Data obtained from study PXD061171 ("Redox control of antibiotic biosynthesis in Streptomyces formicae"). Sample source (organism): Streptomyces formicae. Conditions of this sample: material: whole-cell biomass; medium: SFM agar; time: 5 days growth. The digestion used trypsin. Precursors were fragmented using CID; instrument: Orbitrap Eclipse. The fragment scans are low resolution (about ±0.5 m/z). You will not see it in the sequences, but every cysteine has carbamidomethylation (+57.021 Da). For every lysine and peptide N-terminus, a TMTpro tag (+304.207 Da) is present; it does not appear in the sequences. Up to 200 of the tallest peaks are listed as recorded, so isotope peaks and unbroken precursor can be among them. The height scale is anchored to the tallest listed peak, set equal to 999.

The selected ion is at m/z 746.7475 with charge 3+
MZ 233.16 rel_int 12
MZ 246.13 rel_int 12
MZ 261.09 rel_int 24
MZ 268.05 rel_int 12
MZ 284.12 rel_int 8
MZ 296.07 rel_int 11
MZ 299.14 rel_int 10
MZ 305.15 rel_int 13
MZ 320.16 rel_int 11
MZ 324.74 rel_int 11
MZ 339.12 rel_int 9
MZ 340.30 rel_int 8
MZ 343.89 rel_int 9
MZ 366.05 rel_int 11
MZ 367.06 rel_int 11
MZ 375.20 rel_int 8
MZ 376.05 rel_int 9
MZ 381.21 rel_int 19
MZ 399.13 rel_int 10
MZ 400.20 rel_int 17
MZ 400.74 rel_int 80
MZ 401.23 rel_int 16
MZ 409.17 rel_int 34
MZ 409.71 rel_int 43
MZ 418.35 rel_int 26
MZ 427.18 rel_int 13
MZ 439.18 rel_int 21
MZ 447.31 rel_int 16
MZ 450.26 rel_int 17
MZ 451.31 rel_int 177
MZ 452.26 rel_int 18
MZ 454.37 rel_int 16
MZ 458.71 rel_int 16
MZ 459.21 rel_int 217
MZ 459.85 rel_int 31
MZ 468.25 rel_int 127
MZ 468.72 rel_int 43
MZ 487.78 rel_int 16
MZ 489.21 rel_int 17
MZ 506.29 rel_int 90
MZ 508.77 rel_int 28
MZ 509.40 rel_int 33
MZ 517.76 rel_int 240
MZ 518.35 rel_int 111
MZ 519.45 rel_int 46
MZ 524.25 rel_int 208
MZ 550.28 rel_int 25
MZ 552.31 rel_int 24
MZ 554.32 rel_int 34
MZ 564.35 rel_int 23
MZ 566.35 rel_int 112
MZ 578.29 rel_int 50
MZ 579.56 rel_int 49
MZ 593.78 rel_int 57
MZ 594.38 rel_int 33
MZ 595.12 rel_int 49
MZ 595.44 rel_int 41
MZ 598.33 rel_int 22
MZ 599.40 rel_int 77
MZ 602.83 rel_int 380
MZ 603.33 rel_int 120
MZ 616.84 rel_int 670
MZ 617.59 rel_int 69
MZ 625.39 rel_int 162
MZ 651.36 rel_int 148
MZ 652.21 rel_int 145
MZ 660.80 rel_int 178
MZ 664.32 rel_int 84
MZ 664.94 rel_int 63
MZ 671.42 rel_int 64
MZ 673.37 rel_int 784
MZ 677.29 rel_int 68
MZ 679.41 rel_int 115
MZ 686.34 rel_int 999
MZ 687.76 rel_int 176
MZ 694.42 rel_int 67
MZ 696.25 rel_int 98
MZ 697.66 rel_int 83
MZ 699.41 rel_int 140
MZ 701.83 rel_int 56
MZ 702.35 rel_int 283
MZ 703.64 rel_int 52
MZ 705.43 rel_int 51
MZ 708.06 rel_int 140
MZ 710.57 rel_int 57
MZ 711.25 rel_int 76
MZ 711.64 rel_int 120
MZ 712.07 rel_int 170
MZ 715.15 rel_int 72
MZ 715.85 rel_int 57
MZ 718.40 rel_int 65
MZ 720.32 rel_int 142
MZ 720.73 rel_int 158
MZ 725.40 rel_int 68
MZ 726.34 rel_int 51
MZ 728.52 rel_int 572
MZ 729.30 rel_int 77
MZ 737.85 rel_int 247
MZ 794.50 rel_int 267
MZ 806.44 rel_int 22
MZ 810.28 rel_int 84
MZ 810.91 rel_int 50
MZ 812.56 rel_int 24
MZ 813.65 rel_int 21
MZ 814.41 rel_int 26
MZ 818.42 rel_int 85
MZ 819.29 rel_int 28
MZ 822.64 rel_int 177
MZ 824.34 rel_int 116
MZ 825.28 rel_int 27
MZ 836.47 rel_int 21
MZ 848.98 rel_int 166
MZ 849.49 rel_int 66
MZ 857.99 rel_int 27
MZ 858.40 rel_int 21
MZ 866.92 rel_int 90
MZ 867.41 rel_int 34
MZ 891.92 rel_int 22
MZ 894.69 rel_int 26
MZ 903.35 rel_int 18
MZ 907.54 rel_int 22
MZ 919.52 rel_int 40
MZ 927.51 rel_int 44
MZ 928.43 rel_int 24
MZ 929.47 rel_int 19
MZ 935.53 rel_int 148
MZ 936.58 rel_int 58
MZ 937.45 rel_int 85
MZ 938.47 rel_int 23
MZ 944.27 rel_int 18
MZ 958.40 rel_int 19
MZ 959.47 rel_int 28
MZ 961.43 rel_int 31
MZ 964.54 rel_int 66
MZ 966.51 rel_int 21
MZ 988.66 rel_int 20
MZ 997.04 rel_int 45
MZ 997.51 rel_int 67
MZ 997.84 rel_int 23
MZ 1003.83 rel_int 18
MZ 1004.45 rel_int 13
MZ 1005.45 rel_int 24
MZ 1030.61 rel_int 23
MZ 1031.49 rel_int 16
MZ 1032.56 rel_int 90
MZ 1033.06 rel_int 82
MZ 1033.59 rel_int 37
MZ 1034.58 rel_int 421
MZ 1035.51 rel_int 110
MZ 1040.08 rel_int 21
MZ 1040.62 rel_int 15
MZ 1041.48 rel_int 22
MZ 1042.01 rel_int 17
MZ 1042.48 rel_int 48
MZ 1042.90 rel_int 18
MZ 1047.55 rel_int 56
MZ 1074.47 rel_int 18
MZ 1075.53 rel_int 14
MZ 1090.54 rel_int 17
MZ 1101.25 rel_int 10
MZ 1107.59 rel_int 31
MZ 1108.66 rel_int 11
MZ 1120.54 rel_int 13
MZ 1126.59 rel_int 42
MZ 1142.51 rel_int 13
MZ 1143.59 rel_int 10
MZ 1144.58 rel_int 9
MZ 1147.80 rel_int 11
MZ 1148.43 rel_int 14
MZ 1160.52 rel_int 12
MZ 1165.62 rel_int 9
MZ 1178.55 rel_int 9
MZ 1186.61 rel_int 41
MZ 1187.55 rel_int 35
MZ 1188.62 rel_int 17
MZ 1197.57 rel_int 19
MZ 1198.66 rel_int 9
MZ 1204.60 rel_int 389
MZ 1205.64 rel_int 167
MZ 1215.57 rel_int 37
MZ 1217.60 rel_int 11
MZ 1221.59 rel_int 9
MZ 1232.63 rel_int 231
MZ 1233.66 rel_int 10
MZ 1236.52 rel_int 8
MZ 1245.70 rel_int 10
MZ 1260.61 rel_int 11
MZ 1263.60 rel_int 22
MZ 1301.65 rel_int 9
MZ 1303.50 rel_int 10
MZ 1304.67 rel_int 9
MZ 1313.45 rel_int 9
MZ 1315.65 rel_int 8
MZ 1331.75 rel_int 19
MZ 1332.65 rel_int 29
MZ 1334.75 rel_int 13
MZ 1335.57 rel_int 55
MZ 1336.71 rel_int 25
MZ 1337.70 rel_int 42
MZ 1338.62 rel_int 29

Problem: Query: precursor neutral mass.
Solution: 2237.221 Da, calculated as (m/z − 1.00728) × 3.

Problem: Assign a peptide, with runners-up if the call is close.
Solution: TLETSVVPGLLQTADYAR
Posterior probability: 99%

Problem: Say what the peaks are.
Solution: 409.17 -> y3; 524.25 -> y4; 696.25 -> y6; 824.34 -> y7; 937.45 -> y8; 1107.59 -> y10; 1204.60 -> y11; 602.83 -> y11^2; 702.35 -> y13^2; 836.47 -> b5; 935.53 -> b6; 1034.58 -> b7; 651.36 -> b10^2; 708.06 -> b11^2; 822.64 -> b13^2; 506.29 -> y4-H2O; 818.42 -> b5-H2O; 848.98 -> b14-H2O^2; 1032.56 -> b17^2 or y9-H2O; 819.29 -> b5-H2O isotope; 825.28 -> y7 isotope; 936.58 -> b6 isotope; 938.47 -> y8 isotope; 1035.51 -> b7 isotope; 1108.66 -> y10 isotope; 1205.64 -> y11 isotope

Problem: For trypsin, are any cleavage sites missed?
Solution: Zero missed sites.